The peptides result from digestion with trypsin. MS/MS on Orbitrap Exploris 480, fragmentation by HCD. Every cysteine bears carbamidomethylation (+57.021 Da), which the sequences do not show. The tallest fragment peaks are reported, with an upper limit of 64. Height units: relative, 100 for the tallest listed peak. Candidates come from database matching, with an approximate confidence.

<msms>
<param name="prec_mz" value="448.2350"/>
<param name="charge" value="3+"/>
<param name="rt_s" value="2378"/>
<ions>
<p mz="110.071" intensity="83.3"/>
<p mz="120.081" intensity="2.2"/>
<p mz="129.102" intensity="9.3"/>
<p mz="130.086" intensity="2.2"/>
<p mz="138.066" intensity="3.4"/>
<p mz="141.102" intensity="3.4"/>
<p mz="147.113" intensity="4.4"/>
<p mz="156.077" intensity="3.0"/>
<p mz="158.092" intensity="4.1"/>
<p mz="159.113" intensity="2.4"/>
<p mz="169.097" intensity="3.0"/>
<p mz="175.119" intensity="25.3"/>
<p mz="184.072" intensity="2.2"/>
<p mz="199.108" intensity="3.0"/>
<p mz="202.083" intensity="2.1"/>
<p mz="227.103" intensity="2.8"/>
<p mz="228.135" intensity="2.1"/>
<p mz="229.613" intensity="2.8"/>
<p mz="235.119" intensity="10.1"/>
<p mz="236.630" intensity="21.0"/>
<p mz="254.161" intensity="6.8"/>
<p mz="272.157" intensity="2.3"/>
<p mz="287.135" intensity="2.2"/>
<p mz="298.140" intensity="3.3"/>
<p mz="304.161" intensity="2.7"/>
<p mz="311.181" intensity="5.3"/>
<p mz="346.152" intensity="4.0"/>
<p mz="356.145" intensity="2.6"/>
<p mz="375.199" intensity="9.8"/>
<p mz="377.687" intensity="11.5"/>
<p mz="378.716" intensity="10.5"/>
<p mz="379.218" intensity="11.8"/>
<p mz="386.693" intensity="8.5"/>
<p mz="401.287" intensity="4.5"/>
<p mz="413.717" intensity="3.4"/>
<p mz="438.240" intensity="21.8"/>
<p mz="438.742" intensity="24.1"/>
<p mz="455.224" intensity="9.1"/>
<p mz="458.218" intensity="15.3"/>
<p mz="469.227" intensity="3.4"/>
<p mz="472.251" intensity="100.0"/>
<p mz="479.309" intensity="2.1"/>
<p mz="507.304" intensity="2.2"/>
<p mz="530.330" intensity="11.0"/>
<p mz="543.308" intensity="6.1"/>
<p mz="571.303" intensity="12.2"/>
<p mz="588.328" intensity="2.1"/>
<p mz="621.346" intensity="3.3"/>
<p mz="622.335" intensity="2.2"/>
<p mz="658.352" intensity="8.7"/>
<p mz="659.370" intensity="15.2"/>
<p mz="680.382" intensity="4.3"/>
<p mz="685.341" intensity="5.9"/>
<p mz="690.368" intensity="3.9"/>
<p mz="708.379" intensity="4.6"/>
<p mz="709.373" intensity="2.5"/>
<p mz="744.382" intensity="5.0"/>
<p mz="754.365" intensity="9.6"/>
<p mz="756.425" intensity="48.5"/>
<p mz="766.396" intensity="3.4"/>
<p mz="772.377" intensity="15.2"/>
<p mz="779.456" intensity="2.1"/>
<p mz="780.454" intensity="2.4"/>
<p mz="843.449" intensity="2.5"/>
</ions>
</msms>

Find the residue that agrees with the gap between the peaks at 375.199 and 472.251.
The step is 97.052; proline (P) has residue mass 97.053 and matches it.

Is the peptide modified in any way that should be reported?
Yes, the peptide carries oxidation on M4.

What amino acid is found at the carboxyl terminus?
Residue: arginine (R).

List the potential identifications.
RPGM[+15.9949]INSVPAER, probability 0.99

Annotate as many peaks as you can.
141.10 is int. PA-CO | 158.09 is y1-NH3 | 169.10 is int. PA | 175.12 is y1 | 184.07 is int. NS-H2O | 202.08 is int. NS | 228.14 is int. IN | 229.61 is b4^2 | 236.63 is y4^2 | 254.16 is b2 | 287.14 is y2-NH3 | 298.14 is int. PAE | 304.16 is y2 | 311.18 is b3 | 375.20 is y3 | 377.69 is b7-H2O^2 | 386.69 is b7^2 | 455.22 is y4-NH3 | 458.22 is b4 | 472.25 is y4 | 507.30 is b5-CH4SO | 543.31 is a5 | 571.30 is b5 | 621.35 is b6-CH4SO | 658.35 is y6 | 685.34 is b6 | 708.38 is b7-CH4SO | 744.38 is a7 | 754.37 is b7-H2O | 772.38 is b7
Probably co-isolated: HPEELLR/2 at m/z 447.25, with 235.12 is b2 | 401.29 is y3 | 530.33 is y4 | 659.37 is y5 | 756.43 is y6